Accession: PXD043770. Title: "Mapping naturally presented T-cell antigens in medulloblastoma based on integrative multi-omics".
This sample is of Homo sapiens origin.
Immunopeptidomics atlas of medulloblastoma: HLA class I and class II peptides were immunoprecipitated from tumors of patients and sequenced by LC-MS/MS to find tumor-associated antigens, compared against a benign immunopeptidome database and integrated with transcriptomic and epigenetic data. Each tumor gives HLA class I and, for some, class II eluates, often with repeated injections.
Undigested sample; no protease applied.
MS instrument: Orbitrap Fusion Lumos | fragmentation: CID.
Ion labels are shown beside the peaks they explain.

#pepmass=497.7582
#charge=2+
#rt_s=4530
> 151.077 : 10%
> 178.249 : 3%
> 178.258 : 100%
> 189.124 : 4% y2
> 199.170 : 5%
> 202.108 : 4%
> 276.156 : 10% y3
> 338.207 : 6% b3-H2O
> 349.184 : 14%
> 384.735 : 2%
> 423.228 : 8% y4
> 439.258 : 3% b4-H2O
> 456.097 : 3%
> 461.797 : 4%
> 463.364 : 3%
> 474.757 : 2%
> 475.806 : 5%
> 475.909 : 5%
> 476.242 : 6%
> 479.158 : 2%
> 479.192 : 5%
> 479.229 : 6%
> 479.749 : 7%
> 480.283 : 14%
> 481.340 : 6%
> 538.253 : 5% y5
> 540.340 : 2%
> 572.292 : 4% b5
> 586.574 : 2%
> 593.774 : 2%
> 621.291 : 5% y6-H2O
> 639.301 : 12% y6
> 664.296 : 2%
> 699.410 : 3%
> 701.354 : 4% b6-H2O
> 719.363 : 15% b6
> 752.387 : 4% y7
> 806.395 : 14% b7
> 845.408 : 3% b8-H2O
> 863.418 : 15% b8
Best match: EIITDFSGI (99%)
Modified residues: none
Error: -0.0 ppm
Intensity explained: 35%
Bonds covered: 7 of 8
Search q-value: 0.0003
Protein match: General transcription factor 3C polypeptide 3 (GTF3C3, Q9Y5Q9)
Species: Homo sapiens